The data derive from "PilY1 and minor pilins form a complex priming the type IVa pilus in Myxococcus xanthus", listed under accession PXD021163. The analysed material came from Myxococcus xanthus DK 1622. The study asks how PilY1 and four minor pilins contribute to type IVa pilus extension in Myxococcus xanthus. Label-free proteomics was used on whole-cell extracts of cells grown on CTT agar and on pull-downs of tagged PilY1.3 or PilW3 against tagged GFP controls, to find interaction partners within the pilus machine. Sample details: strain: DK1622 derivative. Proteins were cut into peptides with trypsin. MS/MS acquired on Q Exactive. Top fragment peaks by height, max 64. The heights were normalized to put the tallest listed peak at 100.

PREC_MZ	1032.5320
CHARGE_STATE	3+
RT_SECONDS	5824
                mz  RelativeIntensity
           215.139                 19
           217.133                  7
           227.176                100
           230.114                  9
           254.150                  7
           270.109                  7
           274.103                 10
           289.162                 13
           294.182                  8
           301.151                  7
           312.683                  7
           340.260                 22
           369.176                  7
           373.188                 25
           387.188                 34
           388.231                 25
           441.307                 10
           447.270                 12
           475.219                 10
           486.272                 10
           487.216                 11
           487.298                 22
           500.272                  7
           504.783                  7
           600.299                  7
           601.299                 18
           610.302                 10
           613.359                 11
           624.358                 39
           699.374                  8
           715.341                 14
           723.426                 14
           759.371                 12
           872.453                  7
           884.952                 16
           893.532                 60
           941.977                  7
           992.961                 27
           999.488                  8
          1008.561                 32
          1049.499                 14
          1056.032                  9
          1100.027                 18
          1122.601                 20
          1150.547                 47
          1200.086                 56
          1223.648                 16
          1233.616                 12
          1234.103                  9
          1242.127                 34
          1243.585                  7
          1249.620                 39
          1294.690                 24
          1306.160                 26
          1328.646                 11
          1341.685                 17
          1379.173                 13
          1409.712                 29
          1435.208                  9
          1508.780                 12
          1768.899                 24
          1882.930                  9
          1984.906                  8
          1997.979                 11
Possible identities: {"IILTGDPFQIDNPYVDATNN(+0.98)GLVHVVNR": 0.99}
Chemical formula: C138H215N37O44; Monoisotopic mass: 3094.5724 Da; Precursor error: +0.6 ppm; Backbone bonds with an ion: 20 of 27; Source protein: PhoH family protein (MXAN_3188, Q1D7I4); Taxon: Myxococcus xanthus; Order taken from the database: G5-D6, P7-Q9, P13-Y14, G21-L22, N27-R28
Labelled peaks: 215.139 [int. LT]; 227.176 [b2]; 270.109 [int. GDP]; 274.103 [int. TGD]; 289.162 [y2]; 312.683 [y5^2]; 340.260 [b3]; 373.188 [int. PFQ]; 387.188 [int. LTGD]; 388.231 [y3]; 441.307 [b4]; 447.270 [y8^2]; 475.219 [int. PYVD]; 486.272 [int. PFQI]; 487.298 [y4]; 504.783 [y9^2]; 601.299 [int. PFQID]; 613.359 [b6]; 624.358 [y5]; 715.341 [int. PFQIDN]; 723.426 [y6]; 884.952 [y16^2]; 893.532 [y8]; 941.977 [y17^2]; 999.488 [y18^2]; 1008.561 [y9]; 1056.032 [y19^2]; 1122.601 [y10]; 1223.648 [y11]; 1233.616 [y22-17^2]; 1242.127 [y22^2]; 1294.690 [y12]; 1409.712 [y13]; 1435.208 [y26^2]; 1508.780 [y14]; 1768.899 [y16]; 1882.930 [y17]; 1997.979 [y18]